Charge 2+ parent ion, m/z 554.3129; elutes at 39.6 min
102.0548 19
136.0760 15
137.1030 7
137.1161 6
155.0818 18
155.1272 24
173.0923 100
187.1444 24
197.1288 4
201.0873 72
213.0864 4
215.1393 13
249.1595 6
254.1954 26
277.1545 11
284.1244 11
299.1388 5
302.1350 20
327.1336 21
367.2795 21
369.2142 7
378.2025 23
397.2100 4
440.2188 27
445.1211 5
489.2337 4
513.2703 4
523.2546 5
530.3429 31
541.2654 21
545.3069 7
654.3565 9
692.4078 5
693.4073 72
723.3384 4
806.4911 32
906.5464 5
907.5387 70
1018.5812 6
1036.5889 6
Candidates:
1. AETLYYIVK[Label:13C(6)15N(2)] (99%)
PTMs: a heavy SILAC label on K9
Theoretical neutral mass: 1106.6103 Da
Precursor mass error: +0.8 ppm
Backbone bonds with an ion: 8 of 8
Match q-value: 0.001
From protein: cAMP-activated global transcriptional regulator CRP (crp, P0ACK0)
Protein positions: 37-45
Assigned peaks: E immonium at 102.0548, Y immonium at 136.0760, y1-H2O+ at 137.1161, y1+ at 155.1272, a2+ at 173.0923, int TL-CO at 187.1444, int TL-H2O at 197.1288, b2+ at 201.0873, int TL at 215.1393, int LY-CO at 249.1595, y2+ at 254.1954, int LY at 277.1545, b3-H2O+ at 284.1244, int YY-CO at 299.1388, b3+ at 302.1350, int YY at 327.1336, y3+ at 367.2795, int TLY at 378.2025, b4-H2O+ at 397.2100, int LYY at 440.2188, y4+ at 530.3429, int TLYY at 541.2654, prec-H2O++ at 545.3069, y5+ at 693.4073, b6-H2O+ at 723.3384, y6+ at 806.4911, y7+ at 907.5387, y8+ at 1036.5889

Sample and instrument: Sample from Escherichia coli. The study combines massively parallel reporter assays, DNA affinity chromatography with SILAC mass spectrometry, and information-theoretic modelling to dissect bacterial promoters in Escherichia coli. Promoter DNA regions, such as those of dgoR and purT, are used as baits to identify the transcription factors that bind them, with scrambled DNA as a control. The protein sample was treated with trypsin for digestion. Spectra were recorded on LTQ Orbitrap Elite using HCD fragmentation.